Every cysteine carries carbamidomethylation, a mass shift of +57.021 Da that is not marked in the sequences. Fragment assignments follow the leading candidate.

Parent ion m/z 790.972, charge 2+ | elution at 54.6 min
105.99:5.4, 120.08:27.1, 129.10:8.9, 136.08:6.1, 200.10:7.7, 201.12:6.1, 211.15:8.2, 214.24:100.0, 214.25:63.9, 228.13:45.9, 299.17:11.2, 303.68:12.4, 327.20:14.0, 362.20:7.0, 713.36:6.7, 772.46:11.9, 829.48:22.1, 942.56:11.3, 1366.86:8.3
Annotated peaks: y1-H2O 129.10, b2 228.13, int(QVA) 299.17, b3 327.20, y3 362.20, y7 772.46, y8 829.48, y9 942.56
Rank 1: VQVAQILGPLSITNK - good
Elemental formula: C71H125N19O21 | Theoretical neutral mass: 1579.9297 Da | Intensity explained: 34% | Bonds covered: 6 of 14 | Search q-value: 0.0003 | Source protein: Ubiquitin-associated domain-containing protein 2 (UBAC2, Q8NBM4) | Location: 148-162 | Neutral mass: 1579.929 Da

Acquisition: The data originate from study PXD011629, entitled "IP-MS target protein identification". Conditions of this sample: material: SDS-PAGE gel band of immunoprecipitate; treatment: immunoprecipitation with monoclonal antibody; extract: antibody pull-down, in-gel digest. The proteins had been digested by trypsin. Ion dissociation was performed by HCD.